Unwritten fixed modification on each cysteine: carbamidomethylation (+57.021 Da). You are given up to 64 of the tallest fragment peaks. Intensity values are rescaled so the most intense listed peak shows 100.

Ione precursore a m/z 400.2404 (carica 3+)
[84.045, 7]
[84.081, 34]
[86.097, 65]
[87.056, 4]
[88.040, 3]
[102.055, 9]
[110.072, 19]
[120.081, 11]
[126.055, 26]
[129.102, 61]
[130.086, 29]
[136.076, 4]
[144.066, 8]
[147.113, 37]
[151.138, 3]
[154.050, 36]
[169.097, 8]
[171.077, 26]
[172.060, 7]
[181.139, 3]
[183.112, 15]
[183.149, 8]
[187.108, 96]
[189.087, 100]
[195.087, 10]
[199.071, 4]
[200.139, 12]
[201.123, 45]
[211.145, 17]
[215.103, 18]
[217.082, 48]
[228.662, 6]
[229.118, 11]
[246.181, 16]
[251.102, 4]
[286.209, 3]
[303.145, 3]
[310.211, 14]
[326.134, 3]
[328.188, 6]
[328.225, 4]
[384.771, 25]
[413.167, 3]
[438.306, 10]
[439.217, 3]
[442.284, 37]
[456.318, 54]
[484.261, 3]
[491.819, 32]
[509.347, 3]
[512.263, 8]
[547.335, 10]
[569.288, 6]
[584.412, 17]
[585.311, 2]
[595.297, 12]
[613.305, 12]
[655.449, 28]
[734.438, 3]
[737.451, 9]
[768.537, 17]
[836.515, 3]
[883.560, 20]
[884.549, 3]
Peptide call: SEVDLAKPLVK
ID confidence: near certain
Molecular formula: C54H95N13O17; Cleavages seen: 8 of 10; Protein match: Programmed cell death 6-interacting protein (PDCD6IP, Q8WUM4); Position in protein: 13-23; Residues whose order the peaks leave open: S1-E2, P8-L9
What each peak is: 84.045 immonium E-H2O; 84.081 immonium K-NH3; 86.097 immonium L/I; 88.040 immonium D; 102.055 immonium E; 129.102 y1-H2O; 130.086 y1-NH3; 147.113 y1; 183.149 internal PL-CO; 187.108 internal VD-CO; 189.087 a2; 199.071 b2-H2O; 200.139 internal AK; 201.123 internal EV-CO; 211.145 internal PL; 215.103 internal VD; 217.082 b2; 228.662 y4²⁺; 229.118 internal EV; 246.181 y2; 310.211 internal PLV; 328.188 internal VDL; 328.225 y6²⁺; 384.771 y7²⁺; 413.167 b4-H2O; 438.306 y4-H2O; 442.284 y8²⁺; 456.318 y4; 491.819 y9²⁺; 547.335 y10-H2O²⁺; 584.412 y5; 655.449 y6; 768.537 y7; 883.560 y8

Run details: This sample is of Homo sapiens origin. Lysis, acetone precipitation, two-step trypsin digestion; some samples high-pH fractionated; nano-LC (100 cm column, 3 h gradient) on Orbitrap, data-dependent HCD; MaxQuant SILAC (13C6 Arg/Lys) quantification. Sample details: strain: HCA2-hTert; material: primary fibroblasts; genotype: wild type; treatment: heavy SILAC labeling (13C6 Arg, 13C6 Lys); time: 4 days of labeling; medium: SILAC MEM with 15% dialyzed FBS; setting: confluent quiescent culture; fraction: 4. The data were collected using HCD fragmentation.